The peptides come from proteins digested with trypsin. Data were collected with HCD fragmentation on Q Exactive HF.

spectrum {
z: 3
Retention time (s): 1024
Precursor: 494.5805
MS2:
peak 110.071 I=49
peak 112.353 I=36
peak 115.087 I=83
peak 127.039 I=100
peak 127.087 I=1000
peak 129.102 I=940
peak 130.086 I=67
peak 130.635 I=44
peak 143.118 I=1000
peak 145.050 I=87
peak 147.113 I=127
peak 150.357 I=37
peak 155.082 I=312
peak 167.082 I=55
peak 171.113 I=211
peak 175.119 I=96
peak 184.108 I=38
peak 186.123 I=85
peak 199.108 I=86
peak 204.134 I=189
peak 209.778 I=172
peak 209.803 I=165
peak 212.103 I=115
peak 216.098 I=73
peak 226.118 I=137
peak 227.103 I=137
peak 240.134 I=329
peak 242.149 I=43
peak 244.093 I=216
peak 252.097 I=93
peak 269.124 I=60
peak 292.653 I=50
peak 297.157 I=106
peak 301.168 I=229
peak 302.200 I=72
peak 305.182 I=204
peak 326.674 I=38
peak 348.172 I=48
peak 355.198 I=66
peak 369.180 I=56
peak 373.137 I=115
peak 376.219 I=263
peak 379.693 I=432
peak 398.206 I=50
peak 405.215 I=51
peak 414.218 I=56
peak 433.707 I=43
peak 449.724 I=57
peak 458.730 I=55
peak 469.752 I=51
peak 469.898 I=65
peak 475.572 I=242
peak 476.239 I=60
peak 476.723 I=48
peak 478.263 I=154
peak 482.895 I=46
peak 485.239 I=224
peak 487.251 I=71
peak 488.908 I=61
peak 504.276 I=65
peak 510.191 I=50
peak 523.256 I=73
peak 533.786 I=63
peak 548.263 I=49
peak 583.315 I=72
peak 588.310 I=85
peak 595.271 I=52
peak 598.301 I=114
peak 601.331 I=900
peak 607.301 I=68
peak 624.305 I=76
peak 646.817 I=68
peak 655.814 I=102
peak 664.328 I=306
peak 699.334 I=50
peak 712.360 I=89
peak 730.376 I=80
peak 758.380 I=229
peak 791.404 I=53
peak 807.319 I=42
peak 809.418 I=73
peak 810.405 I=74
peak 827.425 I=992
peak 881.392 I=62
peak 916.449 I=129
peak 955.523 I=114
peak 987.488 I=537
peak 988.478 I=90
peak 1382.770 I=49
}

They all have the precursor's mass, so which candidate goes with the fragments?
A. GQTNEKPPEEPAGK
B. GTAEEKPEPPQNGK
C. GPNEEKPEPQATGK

Option C. Totals of matched b and y ions: 3 for A, 2 for B and 17 for C.

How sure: very high
Fragment matches: 127.087 (a2) | 129.102 (y1-H2O) | 130.086 (y1-NH3) | 147.113 (y1) | 155.082 (b2) | 184.108 (internal-PN-CO) | 186.123 (y2-H2O) | 199.108 (internal-PE-CO) | 204.134 (y2) | 212.103 (internal-PN) | 216.098 (internal-NE-CO) | 226.118 (internal-PQ) | 227.103 (internal-PE) | 244.093 (internal-NE) | 252.097 (b3-NH3) | 269.124 (b3) | 292.653 (y6-NH3^2) | 297.157 (internal-PQA) | 301.168 (y6^2) | 305.182 (y3) | 355.198 (internal-EKP) | 373.137 (internal-NEE) | 376.219 (y4) | 398.206 (internal-PQAT) | 405.215 (y8-H2O^2) | 414.218 (y8^2) | 469.752 (y9-NH3^2) | 475.572 (y13^3) | 478.263 (y9^2) | 487.251 (y5-NH3) | 488.908 (parent-NH3^3) | 504.276 (y5) | 533.786 (y10-H2O^2) | 583.315 (y6-H2O) | 598.301 (y11-H2O^2) | 601.331 (y6) | 607.301 (y11^2) | 655.814 (y12-NH3^2) | 664.328 (y12^2) | 712.360 (y7-H2O) | 730.376 (y7) | 809.418 (y8-H2O) | 810.405 (y8-NH3) | 827.425 (y8) | 881.392 (b8) | 955.523 (y9)